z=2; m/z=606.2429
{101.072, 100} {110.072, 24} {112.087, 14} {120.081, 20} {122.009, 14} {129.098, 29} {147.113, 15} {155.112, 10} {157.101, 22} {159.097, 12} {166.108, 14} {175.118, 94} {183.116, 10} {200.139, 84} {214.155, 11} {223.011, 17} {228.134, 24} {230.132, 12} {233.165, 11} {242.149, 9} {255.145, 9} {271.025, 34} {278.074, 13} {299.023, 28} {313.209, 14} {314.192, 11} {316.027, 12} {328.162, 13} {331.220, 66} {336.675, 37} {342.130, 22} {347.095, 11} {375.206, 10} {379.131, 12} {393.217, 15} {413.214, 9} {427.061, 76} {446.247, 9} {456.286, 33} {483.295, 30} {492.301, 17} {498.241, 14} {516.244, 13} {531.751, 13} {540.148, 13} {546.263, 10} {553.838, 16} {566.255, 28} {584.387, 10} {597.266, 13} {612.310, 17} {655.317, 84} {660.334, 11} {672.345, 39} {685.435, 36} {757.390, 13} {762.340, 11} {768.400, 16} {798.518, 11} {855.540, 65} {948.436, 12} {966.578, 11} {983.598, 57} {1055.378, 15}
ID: C[Methylthio]C[Methylthio]QLPEDRR 0.99
Calculated monoisotopic mass: 1210.4715 Da; Precursor mass error: -0.2 ppm; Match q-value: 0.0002; Organism: Gallus gallus; Measured neutral mass: 1210.471 Da; Order not fixed by the main ion series: C2-Q3, P5-E6
Fragment ions: 101.072 -> immonium Q, 112.087 -> immonium R-17, 122.009 -> a1, 175.118 -> y1, 313.209 -> y2-18, 314.192 -> y2-17, 328.162 -> y5-17^2, 331.220 -> y2, 336.675 -> y5^2, 342.130 -> internal PED, 393.217 -> y6^2, 427.061 -> b3, 446.247 -> y3, 531.751 -> y8^2, 540.148 -> b4, 655.317 -> y5-17, 672.345 -> y5, 768.400 -> y6-17

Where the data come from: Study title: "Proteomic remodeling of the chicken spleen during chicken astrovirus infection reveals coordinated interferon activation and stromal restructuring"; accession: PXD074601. Sample from Gallus gallus. Recorded for this sample: strain: specific-pathogen-free White Leghorn; material: spleen; time: 4 days post-infection. The proteins underwent trypsin digestion. Which instrument? Q Exactive.